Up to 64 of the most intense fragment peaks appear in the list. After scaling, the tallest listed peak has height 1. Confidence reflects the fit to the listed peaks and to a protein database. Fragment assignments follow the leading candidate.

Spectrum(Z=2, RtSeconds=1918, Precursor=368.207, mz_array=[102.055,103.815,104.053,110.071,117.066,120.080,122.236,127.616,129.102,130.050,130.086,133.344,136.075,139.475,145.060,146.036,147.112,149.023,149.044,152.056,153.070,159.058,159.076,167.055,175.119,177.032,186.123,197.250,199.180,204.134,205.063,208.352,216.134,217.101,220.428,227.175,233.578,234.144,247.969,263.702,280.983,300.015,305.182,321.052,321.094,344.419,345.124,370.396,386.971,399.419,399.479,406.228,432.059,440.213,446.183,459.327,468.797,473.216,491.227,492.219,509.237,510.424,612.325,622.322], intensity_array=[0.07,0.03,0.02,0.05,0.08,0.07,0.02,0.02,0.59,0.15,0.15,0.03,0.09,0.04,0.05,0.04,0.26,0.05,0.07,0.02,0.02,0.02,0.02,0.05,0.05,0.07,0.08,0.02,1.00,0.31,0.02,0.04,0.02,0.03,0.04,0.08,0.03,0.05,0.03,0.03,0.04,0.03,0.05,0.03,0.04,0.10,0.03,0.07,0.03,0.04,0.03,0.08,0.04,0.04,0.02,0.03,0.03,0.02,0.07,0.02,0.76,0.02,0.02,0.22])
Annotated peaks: a_2 199.180; y_5 509.237; y_1-H2O 129.102; y_2 204.134; y_1 147.112; y_6 622.322; y_1-NH3 130.086; y_2-H2O 186.123; b_2 227.175; int(SG-CO) 117.066; y_5-H2O 491.227; int(SG) 145.060; M immonium 104.053
Likeliest peptide: LLAM[Oxidation]SGK [0.95]
Modifications: oxidation on M4
Elemental formula: C31H58N8O10S
Bond coverage: 4 of 6
Order taken from the database: A3-S5

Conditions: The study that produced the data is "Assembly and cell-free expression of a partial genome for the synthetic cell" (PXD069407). A multicistronic plasmid carrying several genes relevant to a synthetic cell, forming a partial minimal genome, was expressed in the recombinant PURE cell-free system. Sample details: material: cell-free expression reaction (PURE system); time: 16 h at 37 °C; extract: tryptic digest. Protein cleavage by trypsin. Spectra were acquired on Q Exactive.